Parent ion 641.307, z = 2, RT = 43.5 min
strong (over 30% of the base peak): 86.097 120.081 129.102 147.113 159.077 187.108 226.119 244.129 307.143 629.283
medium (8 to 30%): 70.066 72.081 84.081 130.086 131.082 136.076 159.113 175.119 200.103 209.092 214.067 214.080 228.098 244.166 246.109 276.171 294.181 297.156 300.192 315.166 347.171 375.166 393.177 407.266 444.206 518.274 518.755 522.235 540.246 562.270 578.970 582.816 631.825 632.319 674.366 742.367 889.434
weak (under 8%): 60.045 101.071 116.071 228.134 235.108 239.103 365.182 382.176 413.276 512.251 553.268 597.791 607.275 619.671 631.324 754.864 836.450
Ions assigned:
147.113,y1
307.143,y2
444.206,y3
629.283,y5
742.367,y6
889.434,y7
518.755,y8++
562.270,y9++
597.791,y10++
159.077,b2
246.109,b3
393.177,b4
540.246,b5
129.102,y1-H2O
130.086,y1-NH3
553.268,y9-H2O++
228.098,b3-H2O
375.166,b4-H2O
522.235,b5-H2O
60.045,a1
131.082,a2
365.182,a4
512.251,a5
235.108,internal SF
382.176,internal SFF
84.081,imm(K-NH3)
86.097,imm(L/I)
101.071,imm(Q)
120.081,imm(F)
Potential peptides:
* SASFFIGQHC[Carbamidomethyl]K, probability 99%
Monoisotopic mass: 1280.5972 Da
Matched intensity: 56%
Cleavages seen: 9 of 10
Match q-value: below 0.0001
Species: Cryptococcus neoformans
Neutral mass: 1280.599 Da

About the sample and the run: The sample was taken from Cryptococcus neoformans VNI. Sample conditions: strain: clinical isolate 2807 (VNI); material: cytoplasmic protein extract of yeast cells; medium: minimal medium. Proteins were digested with trypsin. For these measurements the instrument was Q Exactive HF.